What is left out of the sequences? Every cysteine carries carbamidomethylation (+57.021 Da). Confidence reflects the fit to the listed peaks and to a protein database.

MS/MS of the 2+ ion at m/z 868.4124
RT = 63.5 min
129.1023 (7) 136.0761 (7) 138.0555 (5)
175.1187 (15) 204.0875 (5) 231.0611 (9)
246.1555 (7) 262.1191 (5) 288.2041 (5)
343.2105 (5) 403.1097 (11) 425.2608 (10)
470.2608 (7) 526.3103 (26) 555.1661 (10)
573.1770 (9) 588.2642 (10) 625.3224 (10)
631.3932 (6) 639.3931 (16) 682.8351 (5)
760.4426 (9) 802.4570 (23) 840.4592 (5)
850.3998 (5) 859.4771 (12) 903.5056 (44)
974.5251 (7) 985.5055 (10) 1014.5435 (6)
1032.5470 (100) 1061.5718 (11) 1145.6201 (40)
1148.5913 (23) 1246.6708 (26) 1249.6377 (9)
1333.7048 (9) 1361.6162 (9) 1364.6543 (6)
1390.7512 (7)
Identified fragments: 136.0761: imm Y, 175.1187: y1, 231.0611: b2, 288.2041: y2, 403.1097: b4, 425.2608: y3, 526.3103: y4, 573.1770: b6-H2O, 639.3931: y5, 802.4570: y6, 903.5056: y7, 1014.5435: y8-H2O, 1032.5470: y8, 1145.6201: y9, 1246.6708: y10, 1333.7048: y11
Putative peptide: DDDGSTIETYITHIR
Match probability: 0.99
Modifications: none; Theoretical neutral mass: 1734.8061 Da; Share of listed intensity explained: 65%; Bonds covered: 12 of 14; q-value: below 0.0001; Observed mass: 1734.810 Da; Order not shown by the fragments: D3-G4

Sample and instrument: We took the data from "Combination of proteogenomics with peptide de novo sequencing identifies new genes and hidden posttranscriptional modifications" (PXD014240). Organism: Sordaria macrospora. Mycelium ground in liquid nitrogen, buffer extraction, ethanol precipitation, trypsin or GluC digestion; fractionated peptides on Ultimate 3000 nanoLC with Q Exactive HF, or unfractionated on Orbitrap Fusion Lumos for label-free quantification and PRM; PEAKS searches. Proteolysis: trypsin.